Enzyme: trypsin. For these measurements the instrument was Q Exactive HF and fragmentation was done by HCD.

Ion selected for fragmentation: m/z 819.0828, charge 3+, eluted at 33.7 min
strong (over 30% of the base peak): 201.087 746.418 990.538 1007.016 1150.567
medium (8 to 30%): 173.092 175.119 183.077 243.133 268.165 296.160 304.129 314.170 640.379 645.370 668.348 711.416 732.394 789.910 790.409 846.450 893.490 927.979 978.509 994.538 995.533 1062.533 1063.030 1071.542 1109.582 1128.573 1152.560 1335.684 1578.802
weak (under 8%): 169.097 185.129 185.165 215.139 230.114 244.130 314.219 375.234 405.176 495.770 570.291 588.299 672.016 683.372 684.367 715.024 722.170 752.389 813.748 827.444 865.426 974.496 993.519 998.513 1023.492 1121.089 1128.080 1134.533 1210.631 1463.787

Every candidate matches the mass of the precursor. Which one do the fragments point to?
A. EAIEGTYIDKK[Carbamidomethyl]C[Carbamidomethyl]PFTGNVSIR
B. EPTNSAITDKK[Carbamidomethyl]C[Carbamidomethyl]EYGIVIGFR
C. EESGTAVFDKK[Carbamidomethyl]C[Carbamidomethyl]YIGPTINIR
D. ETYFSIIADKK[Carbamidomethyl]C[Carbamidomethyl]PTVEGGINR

A - EAIEGTYIDKK[Carbamidomethyl]C[Carbamidomethyl]PFTGNVSIR.

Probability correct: 90%
Explained peaks: [(173.092, "a2"), (175.119, "y1"), (183.077, "b2-H2O"), (185.129, "internal-AI"), (201.087, "b2"), (215.139, "internal-IE-CO"), (243.133, "internal-IE"), (244.130, "internal-DK"), (296.160, "b3-H2O"), (314.170, "b3"), (314.219, "internal-KK[Carbamidomethyl]"), (375.234, "y3"), (495.770, "y9++"), (645.370, "y6"), (668.348, "y11++"), (732.394, "y12++"), (746.418, "y7"), (752.389, "y19+++"), (789.910, "y13++"), (790.409, "y13++ isotope"), (846.450, "y14++"), (893.490, "y8"), (927.979, "y15++"), (978.509, "y16++"), (990.538, "y9"), (998.513, "y17-NH3++"), (1007.016, "y17++"), (1062.533, "y18-H2O++"), (1063.030, "y18-NH3++"), (1071.542, "y18++"), (1128.080, "y19++"), (1128.573, "y19++ isotope"), (1150.567, "y10"), (1335.684, "y11"), (1463.787, "y12"), (1578.802, "y13")]